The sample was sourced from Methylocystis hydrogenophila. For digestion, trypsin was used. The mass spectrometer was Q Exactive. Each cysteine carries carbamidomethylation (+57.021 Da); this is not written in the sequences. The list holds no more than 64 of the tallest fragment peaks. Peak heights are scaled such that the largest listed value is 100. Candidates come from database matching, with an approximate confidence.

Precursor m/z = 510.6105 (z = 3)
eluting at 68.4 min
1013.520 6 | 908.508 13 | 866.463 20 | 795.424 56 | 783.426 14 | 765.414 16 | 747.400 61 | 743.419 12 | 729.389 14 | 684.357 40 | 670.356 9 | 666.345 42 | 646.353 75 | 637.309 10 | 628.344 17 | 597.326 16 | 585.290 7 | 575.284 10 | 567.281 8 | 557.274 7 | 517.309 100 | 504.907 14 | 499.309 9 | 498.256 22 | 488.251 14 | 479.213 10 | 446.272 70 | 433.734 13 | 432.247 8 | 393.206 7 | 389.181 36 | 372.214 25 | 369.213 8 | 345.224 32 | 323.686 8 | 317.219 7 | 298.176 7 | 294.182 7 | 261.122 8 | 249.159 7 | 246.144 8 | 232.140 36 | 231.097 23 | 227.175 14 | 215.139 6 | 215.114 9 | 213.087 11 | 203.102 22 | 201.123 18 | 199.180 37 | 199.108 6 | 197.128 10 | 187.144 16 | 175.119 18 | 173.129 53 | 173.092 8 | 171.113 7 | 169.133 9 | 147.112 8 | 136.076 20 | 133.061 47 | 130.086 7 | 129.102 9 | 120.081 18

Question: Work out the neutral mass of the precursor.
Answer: Result 1528.810 Da; calc: (m/z − 1.00728) × 3.

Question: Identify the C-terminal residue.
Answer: Residue: arginine (R).

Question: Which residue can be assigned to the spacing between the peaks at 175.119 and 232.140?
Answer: The interval measures 57.021 and matches glycine (G), residue mass 57.021.

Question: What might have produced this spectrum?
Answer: VPTLGESVTEATIGR, 0.98

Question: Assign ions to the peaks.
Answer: a2 (169.13) | LG internal (171.11) | AT internal (173.09) | VT-CO internal (173.13) | y1 (175.12) | TL-CO internal (187.14) | b2 (197.13) | PT internal (199.11) | VT internal (201.12) | TE-CO internal (203.10) | TE-H2O internal (213.09) | y2-NH3 (215.11) | TL internal (215.14) | TE internal (231.10) | y2 (232.14) | b3 (298.18) | y3 (345.22) | PTLG internal (369.21) | y4 (446.27) | PTLGE internal (498.26) | y5 (517.31) | PTLGES internal (585.29) | b6 (597.33) | y6-H2O (628.34) | y6 (646.35) | b7-H2O (666.35) | b7 (684.36) | y7-H2O (729.39) | y7 (747.40) | b8-H2O (765.41) | b8 (783.43) | b9-H2O (866.46) | b10 (1013.52)
Another precursor seems to contribute: ILSYIDIGK, 2+, precursor 511.30. Ions: y1 (147.11) | b2 (227.18) | y3 (317.22) | y4 (432.25) | y7 (795.42) | y8 (908.51)